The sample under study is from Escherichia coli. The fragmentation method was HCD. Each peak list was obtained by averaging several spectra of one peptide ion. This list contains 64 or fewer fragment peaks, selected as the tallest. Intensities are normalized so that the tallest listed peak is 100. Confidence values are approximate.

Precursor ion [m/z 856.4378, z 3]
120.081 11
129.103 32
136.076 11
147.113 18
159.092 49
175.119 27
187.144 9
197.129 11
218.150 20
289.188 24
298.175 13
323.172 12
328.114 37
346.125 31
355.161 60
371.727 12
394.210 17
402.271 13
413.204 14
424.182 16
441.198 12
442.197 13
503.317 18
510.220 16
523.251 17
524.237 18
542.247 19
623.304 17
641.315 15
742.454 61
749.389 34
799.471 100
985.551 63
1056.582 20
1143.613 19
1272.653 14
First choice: EDTITVTAAPAPQESAWGPAATIAAK
ID confidence: 99%
Backbone bonds with an ion: 13 of 25
Interpreted peaks: 129.103 [y1-H2O], 147.113 [y1], 159.092 [immonium W], 218.150 [y2], 289.188 [y3], 328.114 [b3-H2O], 346.125 [b3], 355.161 [int PQE], 371.727 [y8 2+], 394.210 [int PAPQ], 402.271 [y4], 441.198 [b4-H2O], 442.197 [int PQES], 503.317 [y5], 523.251 [int PAPQE], 542.247 [b5-H2O], 641.315 [b6-H2O], 742.454 [y8], 749.389 [y15 2+], 799.471 [y9], 985.551 [y10], 1056.582 [y11], 1143.613 [y12], 1272.653 [y13]